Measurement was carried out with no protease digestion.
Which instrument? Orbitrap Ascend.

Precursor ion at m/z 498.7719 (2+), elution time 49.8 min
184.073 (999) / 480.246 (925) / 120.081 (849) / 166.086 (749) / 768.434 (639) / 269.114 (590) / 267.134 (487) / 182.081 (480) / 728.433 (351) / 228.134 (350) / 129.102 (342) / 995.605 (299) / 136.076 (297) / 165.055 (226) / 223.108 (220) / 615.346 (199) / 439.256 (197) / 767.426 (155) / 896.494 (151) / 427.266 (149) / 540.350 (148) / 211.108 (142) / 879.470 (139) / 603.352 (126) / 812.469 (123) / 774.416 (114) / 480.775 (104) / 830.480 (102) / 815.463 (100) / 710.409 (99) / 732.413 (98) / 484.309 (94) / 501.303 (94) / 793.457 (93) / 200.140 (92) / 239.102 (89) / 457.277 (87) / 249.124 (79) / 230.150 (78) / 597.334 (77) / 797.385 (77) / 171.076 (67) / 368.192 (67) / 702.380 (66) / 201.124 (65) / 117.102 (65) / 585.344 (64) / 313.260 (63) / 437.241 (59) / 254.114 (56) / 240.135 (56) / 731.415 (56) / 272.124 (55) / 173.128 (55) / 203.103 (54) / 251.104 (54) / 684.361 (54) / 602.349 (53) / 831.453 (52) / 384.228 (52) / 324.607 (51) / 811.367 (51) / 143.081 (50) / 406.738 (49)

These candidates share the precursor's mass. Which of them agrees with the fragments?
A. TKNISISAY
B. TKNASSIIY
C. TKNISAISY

The answer is TKNISAISY, option C. Ion matches (b and y): 4 for A, 4 for B and 7 for C.

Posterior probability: 99%
Ions assigned: 182.081 (y1 +Y) | 269.114 (y2 +S) | 230.150 (b2 +TK) | 457.277 (b4 +NI) | 615.346 (b6 +SA) | 728.433 (b7 +I) | 815.463 (b8 +S) | 251.104 (y2-H2O) | 597.334 (b6-H2O) | 136.076 (imm. Y)